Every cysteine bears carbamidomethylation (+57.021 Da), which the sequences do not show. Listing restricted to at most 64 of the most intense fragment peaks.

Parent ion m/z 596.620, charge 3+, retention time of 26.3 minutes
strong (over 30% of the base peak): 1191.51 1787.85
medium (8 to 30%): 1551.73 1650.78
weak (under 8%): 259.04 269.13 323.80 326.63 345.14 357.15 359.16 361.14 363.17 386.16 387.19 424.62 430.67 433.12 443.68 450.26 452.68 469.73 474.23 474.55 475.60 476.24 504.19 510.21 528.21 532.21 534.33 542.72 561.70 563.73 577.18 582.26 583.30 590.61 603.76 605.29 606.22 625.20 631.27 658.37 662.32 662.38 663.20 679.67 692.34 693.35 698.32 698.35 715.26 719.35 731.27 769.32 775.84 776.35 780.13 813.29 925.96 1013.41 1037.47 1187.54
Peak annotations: 1037.47 y8, 719.35 y11(2+) +RPF, 1551.73 y13 +GG, 776.35 y13(2+), 1650.78 y14 +V, 590.61 p-H2O(3+)
Sequence: HVGGRPFTEEESWTR - 0.90
Modified residues: none | Monoisotopic mass: 1786.8387 Da | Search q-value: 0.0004 | From protein: Ribosomal-protein-alanine acetyltransferase (CCNA_01137, A0A0H3C8Q8) | Protein's organism: Caulobacter vibrioides | Observed mass: 1786.838 Da

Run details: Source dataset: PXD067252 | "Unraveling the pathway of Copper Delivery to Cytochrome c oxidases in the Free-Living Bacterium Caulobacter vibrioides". The sample comes from Caulobacter vibrioides NA1000. Sample details: strain: NA1000; material: whole cells. enzyme=trypsin. Recorded on timsTOF Pro.